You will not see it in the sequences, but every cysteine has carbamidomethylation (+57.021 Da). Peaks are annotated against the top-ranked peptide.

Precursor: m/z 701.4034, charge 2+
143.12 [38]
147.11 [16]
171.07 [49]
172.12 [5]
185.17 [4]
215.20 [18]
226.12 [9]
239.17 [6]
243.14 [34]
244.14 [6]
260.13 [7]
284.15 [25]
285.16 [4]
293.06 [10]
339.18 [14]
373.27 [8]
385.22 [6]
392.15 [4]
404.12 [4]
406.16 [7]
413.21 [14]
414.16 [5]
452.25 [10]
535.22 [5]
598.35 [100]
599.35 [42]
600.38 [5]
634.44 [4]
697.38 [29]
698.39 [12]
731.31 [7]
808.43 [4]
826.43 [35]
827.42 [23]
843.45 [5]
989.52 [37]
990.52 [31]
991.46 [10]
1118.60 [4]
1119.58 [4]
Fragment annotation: a(2) at 143.12; y(1) at 147.11; b(2) at 171.07; y(2)-NH3 at 243.14; y(2) at 260.13; b(3) at 284.15; y(3) at 373.27; a(4) at 385.22; b(4) at 413.21; b(4) 13C at 414.16; y(5) at 598.35; y(5) 13C at 599.35; y(6) at 697.38; y(6) 13C at 698.39; y(7)-H2O at 808.43; y(7) at 826.43; y(7) 13C at 827.42; y(8) at 989.52; y(9) at 1118.60
Suggested sequence: AVLEYEVPQLLK
Probability: 99%
Molecular formula: C66H108N14O19
Calculated mass: 1400.7915 Da
Precursor mass error: +0.5 ppm
Backbone bonds with an ion: 9 of 11
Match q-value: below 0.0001
Neutral mass: 1400.792 Da

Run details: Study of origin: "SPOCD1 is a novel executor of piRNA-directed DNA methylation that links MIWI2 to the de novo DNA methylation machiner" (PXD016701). Species sampled: Mus musculus. The study asks how the piRNA-guided protein MIWI2 directs de novo DNA methylation of young transposable elements in male foetal germ cells. Anti-HA affinity purifications from foetal testes of mice carrying HA-tagged SPOCD1 were compared with the same purification from wild-type testes to find SPOCD1-associated proteins, with lysates treated with benzonase. The sample: material: foetal testis; time: embryonic day 16.5; genotype: Spocd1 HA-tagged (Spocd1HA/+); treatment: benzonase; extract: anti-HA immunoprecipitation. The sample was digested using trypsin. The instrument was Orbitrap Fusion Lumos, and the fragmentation method was HCD. Expect fragment mass errors of up to 0.5 m/z.